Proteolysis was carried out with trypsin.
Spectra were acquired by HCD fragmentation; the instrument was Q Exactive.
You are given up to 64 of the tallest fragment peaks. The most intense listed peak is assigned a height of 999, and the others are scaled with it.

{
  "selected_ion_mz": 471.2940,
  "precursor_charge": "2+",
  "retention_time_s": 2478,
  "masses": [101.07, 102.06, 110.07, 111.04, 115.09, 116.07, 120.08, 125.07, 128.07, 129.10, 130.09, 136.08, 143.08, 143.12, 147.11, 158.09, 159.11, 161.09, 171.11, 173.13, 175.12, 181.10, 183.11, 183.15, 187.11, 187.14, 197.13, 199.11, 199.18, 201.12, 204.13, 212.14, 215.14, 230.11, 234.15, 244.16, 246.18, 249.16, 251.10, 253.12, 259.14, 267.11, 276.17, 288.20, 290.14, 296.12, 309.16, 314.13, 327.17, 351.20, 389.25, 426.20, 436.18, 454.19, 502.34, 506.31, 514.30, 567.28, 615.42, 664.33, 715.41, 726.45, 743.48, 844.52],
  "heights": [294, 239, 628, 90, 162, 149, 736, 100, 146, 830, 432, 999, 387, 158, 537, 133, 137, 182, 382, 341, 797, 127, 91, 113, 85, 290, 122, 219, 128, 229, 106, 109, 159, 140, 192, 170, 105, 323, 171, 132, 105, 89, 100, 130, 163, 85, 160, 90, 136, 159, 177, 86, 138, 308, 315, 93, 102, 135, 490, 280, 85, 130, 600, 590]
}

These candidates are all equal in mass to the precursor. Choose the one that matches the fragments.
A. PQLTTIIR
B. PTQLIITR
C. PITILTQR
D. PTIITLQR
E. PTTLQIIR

B (PTQLIITR).

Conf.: confident
Ions assigned: Imm-Q 101.07; y1-17 158.09; a2 171.11; y1 175.12; b2-18 181.10; b2 199.11; y2-17 259.14; y2 276.17; b3-18 309.16; b3 327.17; y3 389.25; y4 502.34; y5 615.42; y6-17 726.45; y6 743.48; y7 844.52